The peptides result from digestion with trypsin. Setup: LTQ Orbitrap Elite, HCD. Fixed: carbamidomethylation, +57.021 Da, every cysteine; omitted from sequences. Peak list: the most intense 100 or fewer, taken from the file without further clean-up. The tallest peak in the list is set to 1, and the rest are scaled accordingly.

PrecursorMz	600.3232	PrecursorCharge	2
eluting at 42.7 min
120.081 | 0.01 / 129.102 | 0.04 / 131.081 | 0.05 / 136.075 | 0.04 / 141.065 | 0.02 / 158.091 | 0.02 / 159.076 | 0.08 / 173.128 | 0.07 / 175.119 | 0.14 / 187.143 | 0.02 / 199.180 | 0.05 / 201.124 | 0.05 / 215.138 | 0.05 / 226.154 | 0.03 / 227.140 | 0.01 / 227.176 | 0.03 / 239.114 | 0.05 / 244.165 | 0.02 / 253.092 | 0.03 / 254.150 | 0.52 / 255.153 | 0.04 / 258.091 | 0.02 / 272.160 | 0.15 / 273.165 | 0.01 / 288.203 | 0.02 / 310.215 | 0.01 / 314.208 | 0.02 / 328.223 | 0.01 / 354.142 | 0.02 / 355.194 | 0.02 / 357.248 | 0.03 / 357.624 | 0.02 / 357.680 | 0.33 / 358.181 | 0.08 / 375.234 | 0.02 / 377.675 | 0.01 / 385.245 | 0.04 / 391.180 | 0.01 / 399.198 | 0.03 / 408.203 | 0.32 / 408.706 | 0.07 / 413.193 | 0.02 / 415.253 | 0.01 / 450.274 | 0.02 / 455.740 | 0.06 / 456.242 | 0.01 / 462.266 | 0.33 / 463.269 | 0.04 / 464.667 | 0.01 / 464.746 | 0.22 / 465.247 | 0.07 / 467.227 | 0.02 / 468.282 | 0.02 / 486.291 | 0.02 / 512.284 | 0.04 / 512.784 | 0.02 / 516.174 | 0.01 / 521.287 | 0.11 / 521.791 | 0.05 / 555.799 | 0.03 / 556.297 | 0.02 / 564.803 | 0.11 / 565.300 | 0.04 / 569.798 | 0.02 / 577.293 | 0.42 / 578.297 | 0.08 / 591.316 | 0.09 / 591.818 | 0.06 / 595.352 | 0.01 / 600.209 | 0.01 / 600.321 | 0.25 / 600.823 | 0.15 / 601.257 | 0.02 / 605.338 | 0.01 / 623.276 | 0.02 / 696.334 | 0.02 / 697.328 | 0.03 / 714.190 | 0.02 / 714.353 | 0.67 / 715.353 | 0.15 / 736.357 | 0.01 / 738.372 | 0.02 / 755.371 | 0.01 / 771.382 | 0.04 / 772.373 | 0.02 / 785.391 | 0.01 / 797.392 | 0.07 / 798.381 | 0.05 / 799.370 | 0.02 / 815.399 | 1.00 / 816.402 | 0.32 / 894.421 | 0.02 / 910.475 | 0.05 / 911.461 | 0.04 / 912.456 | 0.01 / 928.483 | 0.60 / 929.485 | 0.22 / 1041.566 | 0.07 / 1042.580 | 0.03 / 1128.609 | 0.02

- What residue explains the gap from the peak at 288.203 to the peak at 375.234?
  The spacing comes out at 87.031. That corresponds to serine (S), residue mass 87.032.

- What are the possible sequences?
  ASILTHDSSIR
Confidence in the match: 99%

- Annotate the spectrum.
  131.08 a2; 141.07 b2-H2O; 158.09 y1-NH3; 159.08 b2; 173.13 int SI-CO; 175.12 y1; 187.14 int LT-CO; 199.18 int IL-CO; 201.12 int SI; 215.14 int LT; 227.18 int IL; 239.11 int TH; 244.17 a3; 253.09 int HD; 254.15 b3-H2O; 255.15 b3-H2O isotope; 272.16 b3; 273.17 b3 isotope; 288.20 y2; 314.21 int SIL; 328.22 int ILT; 354.14 int THD; 357.25 a4; 357.68 y6 2+; 358.18 y6 2+ isotope; 375.23 y3; 385.25 b4; 399.20 y7-H2O 2+; 408.20 y7 2+; 408.71 y7 2+ isotope; 415.25 int SILT; 455.74 y8-H2O 2+; 456.24 y8-H2O 2+ isotope; 462.27 y4; 463.27 y4 isotope; 464.75 y8 2+; 465.25 y8 2+ isotope; 467.23 int LTHD; 468.28 b5-H2O; 486.29 b5; 512.28 y9-H2O 2+; 512.78 y9-H2O 2+ isotope; 521.29 y9 2+; 521.79 y9 2+ isotope; 555.80 y10-H2O 2+; 556.30 y10-H2O 2+ isotope; 564.80 y10 2+; 565.30 y10 2+ isotope; 577.29 y5; 578.30 y5 isotope; 591.32 precursor-H2O 2+; 591.82 precursor-H2O 2+ isotope; 600.32 precursor 2+; 600.82 precursor 2+ isotope; 605.34 b6-H2O; 697.33 y6-NH3; 714.35 y6; 715.35 y6 isotope; 738.37 b7; 797.39 y7-H2O; 815.40 y7; 816.40 y7 isotope; 910.48 y8-H2O; 911.46 y8-NH3; 928.48 y8; 929.49 y8 isotope; 1041.57 y9; 1128.61 y10

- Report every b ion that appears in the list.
  b2, b3, b4, b5 and b7.

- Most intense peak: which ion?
  The signal at m/z 815.399 is annotated y7: the last 7 residues (THDSSIR), charge 1+.

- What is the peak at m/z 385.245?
  The ion b4 gives the peak at m/z 385.245; it corresponds to the first 4 residues (ASIL), charge 1+.

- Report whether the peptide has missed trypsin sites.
  No missed cleavages.